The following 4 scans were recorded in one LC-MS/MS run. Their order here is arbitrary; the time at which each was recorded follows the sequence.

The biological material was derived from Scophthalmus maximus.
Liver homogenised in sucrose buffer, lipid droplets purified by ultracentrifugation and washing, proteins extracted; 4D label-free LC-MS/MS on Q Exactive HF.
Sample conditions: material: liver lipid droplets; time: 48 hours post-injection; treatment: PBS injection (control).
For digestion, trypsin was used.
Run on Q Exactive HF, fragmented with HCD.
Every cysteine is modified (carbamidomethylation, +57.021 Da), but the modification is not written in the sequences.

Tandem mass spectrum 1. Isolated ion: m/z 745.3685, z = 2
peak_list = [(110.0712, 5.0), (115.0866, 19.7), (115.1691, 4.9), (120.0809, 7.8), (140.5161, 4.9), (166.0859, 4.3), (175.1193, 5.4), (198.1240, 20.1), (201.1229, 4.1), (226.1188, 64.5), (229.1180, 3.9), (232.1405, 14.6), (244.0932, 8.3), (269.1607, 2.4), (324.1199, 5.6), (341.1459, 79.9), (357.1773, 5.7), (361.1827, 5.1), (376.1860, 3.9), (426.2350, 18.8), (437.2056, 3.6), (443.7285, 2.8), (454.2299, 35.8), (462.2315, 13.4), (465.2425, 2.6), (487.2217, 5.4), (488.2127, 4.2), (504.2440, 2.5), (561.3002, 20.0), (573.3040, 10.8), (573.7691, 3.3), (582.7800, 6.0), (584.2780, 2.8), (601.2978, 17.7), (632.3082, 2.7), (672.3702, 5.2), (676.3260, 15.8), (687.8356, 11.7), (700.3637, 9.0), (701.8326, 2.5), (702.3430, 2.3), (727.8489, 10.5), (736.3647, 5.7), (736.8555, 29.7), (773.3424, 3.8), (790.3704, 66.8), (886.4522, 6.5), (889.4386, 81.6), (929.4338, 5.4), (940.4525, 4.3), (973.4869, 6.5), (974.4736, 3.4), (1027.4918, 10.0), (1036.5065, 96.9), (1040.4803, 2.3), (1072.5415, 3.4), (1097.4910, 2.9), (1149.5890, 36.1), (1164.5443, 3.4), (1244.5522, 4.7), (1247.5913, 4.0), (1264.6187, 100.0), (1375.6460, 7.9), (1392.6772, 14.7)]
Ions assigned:
ion	m/z
Imm-F	120.08
y(1)	175.12
a(2)	198.12
int. VT	201.12
b(2)	226.12
int. DL	229.12
y(2)	232.14
int. QD	244.09
b(3)-NH3	324.12
b(3)	341.15
int. QDL	357.18
y(3)	361.18
int. DLF	376.19
a(4)	426.24
b(4)-NH3	437.21
b(4)	454.23
y(4)	462.23
int. QDLF	504.24
y(5)	561.30
a(5)	573.30
b(5)-NH3	584.28
b(5)	601.30
a(6)	672.37
y(6)	676.33
y(12)-H2O^2	687.84
b(6)	700.36
precursor-H2O^2	736.36
precursor-NH3^2	736.86
y(7)-NH3	773.34
y(7)	790.37
y(8)	889.44
b(8)	929.43
y(9)	1036.51
y(10)	1149.59
y(11)-NH3	1247.59
y(11)	1264.62
y(12)-NH3	1375.65
y(12)	1392.68
Proposed peptides:
#1 PQDLFVNDVTEGR	secure
Recorded at 36.6 min

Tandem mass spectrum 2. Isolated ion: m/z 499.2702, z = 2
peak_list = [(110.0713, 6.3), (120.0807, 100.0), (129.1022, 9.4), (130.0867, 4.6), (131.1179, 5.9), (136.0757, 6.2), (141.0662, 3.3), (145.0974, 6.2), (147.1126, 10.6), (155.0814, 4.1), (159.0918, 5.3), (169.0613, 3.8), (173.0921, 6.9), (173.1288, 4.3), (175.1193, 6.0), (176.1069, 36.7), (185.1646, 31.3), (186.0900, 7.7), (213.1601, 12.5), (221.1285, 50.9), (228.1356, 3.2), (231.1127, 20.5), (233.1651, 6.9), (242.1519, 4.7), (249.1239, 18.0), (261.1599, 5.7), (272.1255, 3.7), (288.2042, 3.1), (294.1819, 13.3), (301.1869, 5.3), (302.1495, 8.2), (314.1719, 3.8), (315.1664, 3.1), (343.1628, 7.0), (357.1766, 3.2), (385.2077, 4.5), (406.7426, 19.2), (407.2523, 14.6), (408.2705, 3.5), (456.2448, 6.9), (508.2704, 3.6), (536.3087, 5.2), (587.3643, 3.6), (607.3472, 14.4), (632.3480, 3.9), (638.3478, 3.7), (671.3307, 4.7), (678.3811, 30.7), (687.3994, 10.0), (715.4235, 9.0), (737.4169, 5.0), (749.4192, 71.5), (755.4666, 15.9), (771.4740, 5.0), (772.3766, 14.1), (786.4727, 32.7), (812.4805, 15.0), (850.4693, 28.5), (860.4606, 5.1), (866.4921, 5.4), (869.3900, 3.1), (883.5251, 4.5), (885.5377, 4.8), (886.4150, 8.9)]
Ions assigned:
ion	m/z
Imm-F	120.08
y(1)-H2O	129.10
y(1)-NH3	130.09
int. TA-CO	145.10
y(1)	147.11
int. TA-H2O	155.08
int. TA	173.09
a(2)	221.13
b(2)-H2O	231.11
int. LF-CO	233.17
b(2)	249.12
int. LF	261.16
int. AAE	272.13
y(2)	294.18
b(3)-H2O	302.15
int. AEL	314.17
int. TAAA	315.17
int. AAAE	343.16
int. AAEL	385.21
y(4)	536.31
y(5)	607.35
y(6)	678.38
y(7)	749.42
y(8)	850.47
Proposed peptides:
#1 FTAAAELFK	secure
Recorded at 40.0 min

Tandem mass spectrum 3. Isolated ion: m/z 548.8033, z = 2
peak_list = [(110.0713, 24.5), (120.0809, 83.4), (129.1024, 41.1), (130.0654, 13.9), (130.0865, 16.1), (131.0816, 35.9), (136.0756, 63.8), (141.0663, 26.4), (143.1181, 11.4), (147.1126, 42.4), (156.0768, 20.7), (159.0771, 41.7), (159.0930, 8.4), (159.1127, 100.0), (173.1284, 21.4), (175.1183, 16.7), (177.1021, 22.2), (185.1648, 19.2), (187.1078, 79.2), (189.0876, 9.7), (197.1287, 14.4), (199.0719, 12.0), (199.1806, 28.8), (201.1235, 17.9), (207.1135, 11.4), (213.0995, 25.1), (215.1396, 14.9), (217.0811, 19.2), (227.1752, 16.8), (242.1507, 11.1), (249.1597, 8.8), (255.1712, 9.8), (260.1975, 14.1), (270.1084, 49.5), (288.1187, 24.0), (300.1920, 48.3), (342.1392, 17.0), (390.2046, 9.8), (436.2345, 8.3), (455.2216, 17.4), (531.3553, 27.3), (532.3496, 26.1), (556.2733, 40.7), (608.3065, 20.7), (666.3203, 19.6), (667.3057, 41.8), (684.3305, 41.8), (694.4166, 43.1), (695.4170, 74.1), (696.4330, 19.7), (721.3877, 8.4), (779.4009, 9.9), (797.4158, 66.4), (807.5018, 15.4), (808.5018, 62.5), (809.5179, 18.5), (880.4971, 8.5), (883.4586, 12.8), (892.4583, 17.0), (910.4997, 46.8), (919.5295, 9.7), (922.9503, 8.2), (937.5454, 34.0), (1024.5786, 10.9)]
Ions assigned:
ion	m/z
Imm-H	110.07
y(1)	156.08
a(2)	159.11
b(2)	187.11
y(2)	213.10
b(3)	300.19
y(3)	342.14
y(7)-H2O^2	390.20
y(4)	455.22
y(5)	556.27
y(6)-H2O	666.32
y(6)-NH3	667.31
y(6)	684.33
y(7)-H2O	779.40
y(7)	797.42
y(8)	910.50
Proposed peptides:
#1 SVILQTLEGH	secure
Recorded at 39.9 min

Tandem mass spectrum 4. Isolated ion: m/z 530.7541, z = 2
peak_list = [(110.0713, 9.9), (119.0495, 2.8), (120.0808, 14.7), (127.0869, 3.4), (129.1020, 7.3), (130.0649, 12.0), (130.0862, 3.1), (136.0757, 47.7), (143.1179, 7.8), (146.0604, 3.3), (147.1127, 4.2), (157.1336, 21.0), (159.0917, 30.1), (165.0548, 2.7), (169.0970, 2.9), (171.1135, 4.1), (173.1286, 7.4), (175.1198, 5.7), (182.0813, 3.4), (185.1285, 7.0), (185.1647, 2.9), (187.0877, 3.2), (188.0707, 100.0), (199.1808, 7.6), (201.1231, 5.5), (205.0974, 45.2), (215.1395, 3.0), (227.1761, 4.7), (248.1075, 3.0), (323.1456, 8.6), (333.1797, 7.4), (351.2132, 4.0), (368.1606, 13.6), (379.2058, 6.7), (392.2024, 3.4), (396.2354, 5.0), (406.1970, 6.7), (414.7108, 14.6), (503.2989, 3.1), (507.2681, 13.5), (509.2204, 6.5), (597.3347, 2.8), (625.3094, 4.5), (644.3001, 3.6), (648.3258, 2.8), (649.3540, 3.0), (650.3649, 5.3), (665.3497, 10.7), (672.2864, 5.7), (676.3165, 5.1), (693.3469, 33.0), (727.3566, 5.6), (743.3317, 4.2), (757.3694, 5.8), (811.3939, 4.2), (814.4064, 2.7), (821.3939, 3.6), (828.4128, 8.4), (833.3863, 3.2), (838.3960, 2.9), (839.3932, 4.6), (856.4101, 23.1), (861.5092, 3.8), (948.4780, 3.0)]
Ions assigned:
ion	m/z
Imm-H	110.07
Imm-Y	136.08
int. LG-CO	143.12
a(2)	157.13
Imm-W	159.09
int. LG	171.11
b(2)	185.13
y(1)-H2O	187.09
y(1)	205.10
int. GHQ	323.15
a(4)	351.21
y(2)	368.16
b(4)	379.21
b(5)	507.27
a(6)	665.35
b(6)-NH3	676.32
b(6)	693.35
a(7)	828.41
b(7)-H2O	838.40
b(7)	856.41
Proposed peptides:
#1 ALGHQWYW	secure
Recorded at 45.6 min